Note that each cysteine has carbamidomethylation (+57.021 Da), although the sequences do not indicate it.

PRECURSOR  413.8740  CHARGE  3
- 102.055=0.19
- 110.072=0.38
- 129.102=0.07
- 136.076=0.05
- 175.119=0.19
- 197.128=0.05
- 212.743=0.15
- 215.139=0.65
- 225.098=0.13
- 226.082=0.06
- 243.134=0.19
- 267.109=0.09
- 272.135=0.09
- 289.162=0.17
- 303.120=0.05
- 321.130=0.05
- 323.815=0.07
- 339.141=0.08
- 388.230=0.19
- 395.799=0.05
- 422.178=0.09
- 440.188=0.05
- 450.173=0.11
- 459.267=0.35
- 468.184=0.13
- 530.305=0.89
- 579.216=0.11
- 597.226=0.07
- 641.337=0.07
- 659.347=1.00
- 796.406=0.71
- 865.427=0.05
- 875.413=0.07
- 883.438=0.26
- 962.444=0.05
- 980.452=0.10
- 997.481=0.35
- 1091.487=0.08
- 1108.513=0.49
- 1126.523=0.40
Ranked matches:
- LENSHEAAVNR (0.99)
PTMs: none
Formula: C50H82N18O19
Mass error: -0.2 ppm
Share of listed intensity explained: 86%
Bond coverage: 10 of 10
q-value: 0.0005
Measured neutral mass: 1238.600 Da
Order not fixed by the main ion series: none
Interpreted peaks: 659.347 -> y6, 530.305 -> y5, 796.406 -> y7, 215.139 -> a2, 1108.513 -> y10-H2O, 1126.523 -> y10, 110.072 -> H immonium, 997.481 -> y9, 459.267 -> y4, 883.438 -> y8, 388.230 -> y3, 175.119 -> y1, 243.134 -> b2, 102.055 -> E immonium, 289.162 -> y2, 468.184 -> int. ENSH, 225.098 -> int. SH, 980.452 -> y9-NH3, 267.109 -> int. HE, 272.135 -> y2-NH3, 339.141 -> int. NSH, 641.337 -> y6-H2O, 321.130 -> int. NSH-H2O, 865.427 -> y8-H2O

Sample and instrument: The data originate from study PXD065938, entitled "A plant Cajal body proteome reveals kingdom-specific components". Source organism: Nicotiana benthamiana. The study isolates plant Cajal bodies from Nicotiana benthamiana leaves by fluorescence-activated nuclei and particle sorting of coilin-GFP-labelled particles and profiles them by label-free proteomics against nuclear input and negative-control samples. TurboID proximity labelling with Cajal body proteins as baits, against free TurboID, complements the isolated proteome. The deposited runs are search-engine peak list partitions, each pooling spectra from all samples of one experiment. Conditions of this sample: material: leaf; extract: streptavidin-enriched biotinylated proteins; treatment: biotin labelling; method: Q Exactive HF, top7; pooled peak list. Cleaved with trypsin. Charge deconvolution was applied to those fragments whose charge was readable.